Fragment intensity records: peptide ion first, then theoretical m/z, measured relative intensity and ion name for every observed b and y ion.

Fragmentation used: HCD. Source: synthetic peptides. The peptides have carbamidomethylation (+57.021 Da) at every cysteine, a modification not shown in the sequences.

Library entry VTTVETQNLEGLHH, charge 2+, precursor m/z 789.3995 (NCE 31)
156.077 <38> [y1]
201.123 <54> [b2]
293.136 <38> [y2]
302.171 <22> [b3]
401.239 <14> [b4]
406.220 <7> [y3]
463.241 <58> [y4]
524.762 <10> [y9++]
530.282 <8> [b5]
589.283 <13> [y10++]
592.284 <40> [y5]
631.330 <3> [b6]
638.818 <14> [y11++]
689.341 <16> [y12++]
705.368 <26> [y6]
739.865 <9> [y13++]
759.388 <2> [b7]
819.411 <49> [y7]
873.431 <3> [b8]
947.469 <28> [y8]
986.515 <4> [b9]
1048.517 <97> [y9]
1177.560 <100> [y10]
1276.628 <25> [y11]
1377.676 <21> [y12]
1422.722 <2> [b13]
1478.723 <2> [y13]

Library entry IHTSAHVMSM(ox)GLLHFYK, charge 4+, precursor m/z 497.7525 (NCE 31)
147.113 <47> [y1]
251.150 <100> [b2]
297.655 <37> [y4++]
310.176 <43> [y2]
324.167 <54> [b6++]
354.197 <17> [y5++]
371.172 <5> [b10+++]
373.701 <19> [b7++]
447.895 <6> [y11+++]
457.245 <39> [y3]
482.737 <10> [b9++]
510.267 <16> [b5]
517.260 <9> [y13+++]
556.284 <38> [y9++]
579.953 <44> [y15+++]
584.766 <41> [b11++]
594.303 <61> [y4]
621.804 <45> [y10++]
625.640 <20> [y16+++]
641.308 <24> [b12++]
647.326 <30> [b6]
671.338 <8> [y11++]
707.388 <57> [y5]
877.493 <34> [y7]
1111.560 <20> [y9]

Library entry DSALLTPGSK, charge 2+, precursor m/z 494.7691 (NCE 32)
147.113 <2> [y1]
203.066 <16> [b2]
234.145 <5> [y2]
274.103 <34> [b3]
291.166 <6> [y3]
358.221 <1> [y7++]
387.187 <10> [b4]
388.219 <100> [y4]
489.267 <45> [y5]
500.271 <1> [b5]
602.351 <56> [y6]
715.435 <32> [y7]
786.472 <18> [y8]
873.504 <1> [y9]

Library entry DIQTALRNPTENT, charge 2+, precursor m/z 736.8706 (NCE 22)
120.066 <3> [y1]
229.118 <22> [b2]
234.108 <88> [y2]
357.177 <41> [b3]
363.151 <21> [y3]
456.749 <4> [b8++]
458.225 <31> [b4]
464.199 <4> [y4]
505.275 <2> [b9++]
529.262 <37> [b5]
555.799 <11> [b10++]
558.786 <1> [y10++]
561.251 <88> [y5]
620.320 <34> [b11++]
622.815 <61> [y11++]
642.346 <30> [b6]
675.294 <56> [y6]
677.341 <59> [b12++]
679.357 <2> [y12++]
798.447 <78> [b7]
831.396 <58> [y7]
912.490 <100> [b8]
944.480 <72> [y8]
1009.543 <3> [b9]
1015.517 <29> [y9]
1110.590 <32> [b10]
1116.564 <40> [y10]
1239.633 <84> [b11]
1244.623 <7> [y11]
1353.676 <1> [b12]

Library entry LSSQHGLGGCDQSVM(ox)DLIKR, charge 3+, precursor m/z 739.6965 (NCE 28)
175.119 <44> [y1]
201.123 <36> [b2]
303.214 <32> [y2]
396.226 <25> [y6++]
416.298 <22> [y3]
445.760 <27> [y7++]
489.276 <27> [y8++]
529.382 <23> [y4]
553.305 <44> [y9++]
556.743 <11> [b11++]
620.772 <23> [b12++]
644.409 <36> [y5]
664.288 <31> [b13++]
690.834 <20> [y11++]
719.345 <65> [y12++]
723.378 <35> [b7]
747.856 <45> [y13++]
791.444 <69> [y6]
804.398 <28> [y14++]
832.908 <100> [y15++]
837.421 <14> [b9]
844.854 <27> [b16++]
890.513 <22> [y7]
901.438 <82> [y16++]
957.938 <14> [b18++]
977.545 <53> [y8]
1112.479 <35> [b11]

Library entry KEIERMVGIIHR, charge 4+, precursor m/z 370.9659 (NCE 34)
156.593 <14> [y2++]
175.119 <98> [y1]
213.135 <9> [y3++]
258.145 <3> [b2]
269.677 <2> [y4++]
298.187 <4> [y5++]
312.178 <100> [y2]
328.690 <4> [b5++]
394.210 <4> [b6++]
408.573 <2> [y10+++]
425.262 <61> [y3]
443.744 <2> [b7++]
472.255 <12> [b8++]
491.292 <6> [y8++]
500.271 <3> [b4]
528.797 <2> [b9++]
538.346 <4> [y4]
555.814 <22> [y9++]
595.367 <24> [y5]
612.356 <7> [y10++]
656.373 <1> [b5]
694.436 <3> [y6]
787.413 <3> [b6]
943.503 <7> [b8]